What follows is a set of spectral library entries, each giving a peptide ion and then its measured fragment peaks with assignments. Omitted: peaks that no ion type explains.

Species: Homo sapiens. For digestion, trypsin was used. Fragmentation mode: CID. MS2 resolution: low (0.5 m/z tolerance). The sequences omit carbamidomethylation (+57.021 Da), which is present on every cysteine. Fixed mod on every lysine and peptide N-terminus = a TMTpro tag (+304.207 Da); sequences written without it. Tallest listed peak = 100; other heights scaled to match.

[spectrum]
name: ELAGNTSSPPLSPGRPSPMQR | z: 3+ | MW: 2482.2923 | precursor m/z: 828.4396
Product m/z;relative abundance %;Ion
434.42;15;y3+ or b1+
547.55;12;b2+
710.53;27;y13++
715.59;20;y6+
754.35;10;y14++
806.92;19;b14++
885.20;13;b15++
933.81;20;y18++ or b16++
969.17;23;y19++
1008.71;16;y9-NH3+
1046.80;14;b8-H2O+
1064.89;22;b8+
1155.47;30;b20++
1162.06;100;b9+
1163.01;78;b9+ isotope
1403.04;10;y13-NH3+
Posterior probability: 99%

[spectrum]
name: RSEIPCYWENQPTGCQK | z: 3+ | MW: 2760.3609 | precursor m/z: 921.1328
Product m/z;relative abundance %;Ion
451.38;24;y1+
498.01;35;y6++
562.45;11;y2-NH3+
579.50;13;y2+
606.14;13;b7++
677.53;20;b3+
699.30;17;b8++
763.82;58;b9++
790.60;57;b4+
791.58;18;b4+ isotope
796.58;31;y4+
797.57;11;y4+ isotope
820.48;19;b10++
884.49;58;b11++
897.61;11;y5+
983.91;19;b13++
986.81;34;y13++
994.64;100;y6+
995.65;50;y6+ isotope
1210.80;12;b7+
Posterior probability: 99%